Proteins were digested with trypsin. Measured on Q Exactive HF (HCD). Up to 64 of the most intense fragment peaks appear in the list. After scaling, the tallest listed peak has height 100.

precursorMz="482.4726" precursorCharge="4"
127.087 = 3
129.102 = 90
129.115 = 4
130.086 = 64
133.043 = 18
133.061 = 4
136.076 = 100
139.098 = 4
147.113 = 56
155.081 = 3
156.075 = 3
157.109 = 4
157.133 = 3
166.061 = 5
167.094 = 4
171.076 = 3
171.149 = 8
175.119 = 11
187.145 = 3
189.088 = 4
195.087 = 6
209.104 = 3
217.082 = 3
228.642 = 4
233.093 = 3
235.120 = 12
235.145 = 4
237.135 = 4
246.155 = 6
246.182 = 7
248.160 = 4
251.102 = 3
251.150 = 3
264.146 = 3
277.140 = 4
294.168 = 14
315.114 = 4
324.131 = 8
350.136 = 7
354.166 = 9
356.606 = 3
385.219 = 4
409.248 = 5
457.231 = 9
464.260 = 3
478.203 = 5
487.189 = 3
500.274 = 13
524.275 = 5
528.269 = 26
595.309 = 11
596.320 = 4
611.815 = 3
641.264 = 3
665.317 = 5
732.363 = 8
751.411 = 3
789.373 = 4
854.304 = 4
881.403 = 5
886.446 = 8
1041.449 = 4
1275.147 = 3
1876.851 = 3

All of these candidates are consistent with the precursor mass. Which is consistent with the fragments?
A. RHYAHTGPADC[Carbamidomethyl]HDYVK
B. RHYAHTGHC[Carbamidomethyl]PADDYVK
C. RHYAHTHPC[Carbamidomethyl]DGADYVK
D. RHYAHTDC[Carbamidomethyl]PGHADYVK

D, which is RHYAHTDC[Carbamidomethyl]PGHADYVK. Ion types: b and y; matched: 8 for A, 8 for B, 9 for C and 13 for D.

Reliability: 99%
Marked peaks:
internal PG-CO	127.087
y1-H2O	129.102
a1	129.115
y1-NH3	130.086
imm. C(cam)	133.043
imm. Y	136.076
y1	147.113
internal PG	155.081
internal GH-CO	167.094
internal TD-CO	189.088
internal GH	195.087
internal AH	209.104
internal TD	217.082
y2	246.182
b2-NH3	277.140
b2	294.168
internal C[Carbamidomethyl]PG	315.114
internal HAD	324.131
internal ADY	350.136
y3	409.248
b3	457.231
internal PGHAD	478.203
a4	500.274
y4	524.275
b4	528.269
y5	595.309
b5	665.317
y6	732.363
b7	881.403
y8	886.446
b8	1041.449